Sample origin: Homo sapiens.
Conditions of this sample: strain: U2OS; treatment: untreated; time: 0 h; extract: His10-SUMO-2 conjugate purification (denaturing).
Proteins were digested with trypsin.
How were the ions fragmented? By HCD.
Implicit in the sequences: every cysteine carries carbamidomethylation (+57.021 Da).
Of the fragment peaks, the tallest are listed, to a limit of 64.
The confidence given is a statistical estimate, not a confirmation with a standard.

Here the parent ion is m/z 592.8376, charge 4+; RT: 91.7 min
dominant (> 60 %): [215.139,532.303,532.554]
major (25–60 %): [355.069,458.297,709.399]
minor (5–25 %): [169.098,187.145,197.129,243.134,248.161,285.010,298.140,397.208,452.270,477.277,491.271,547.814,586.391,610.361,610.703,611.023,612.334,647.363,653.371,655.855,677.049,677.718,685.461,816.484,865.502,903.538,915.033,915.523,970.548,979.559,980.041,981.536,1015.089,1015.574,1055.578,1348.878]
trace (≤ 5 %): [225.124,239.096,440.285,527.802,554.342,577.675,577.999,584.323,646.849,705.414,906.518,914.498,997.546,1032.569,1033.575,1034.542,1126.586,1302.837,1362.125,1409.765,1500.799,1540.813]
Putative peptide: ELPAEVVERSILESMVKPLTK
Posterior probability: 0.99
Calculated monoisotopic mass: 2367.3083 Da | Precursor mass error: +5.5 ppm | Explained intensity: 63% | From protein: Zinc finger protein 462 (ZNF462, Q96JM2) | Organism: Homo sapiens
Fragment ions:
169.098: internal PA
215.139: a2+
225.124: b2-H2O+
243.134: b2+
248.161: y2+
298.140: internal PAE
397.208: internal PAEV
440.285: y4-H2O+
452.270: y8++
458.297: y4+
532.303: y19++++
532.554: y19++++ isotope
586.391: y5+
610.361: y16+++
612.334: b11++
653.371: y17+++
677.049: y18+++
685.461: y6+
709.399: y19+++
865.502: y15++
903.538: y8+
906.518: y16-NH3++
915.033: y16++
970.548: y17-H2O++
979.559: y17++
1032.569: y9+
1033.575: y9+ isotope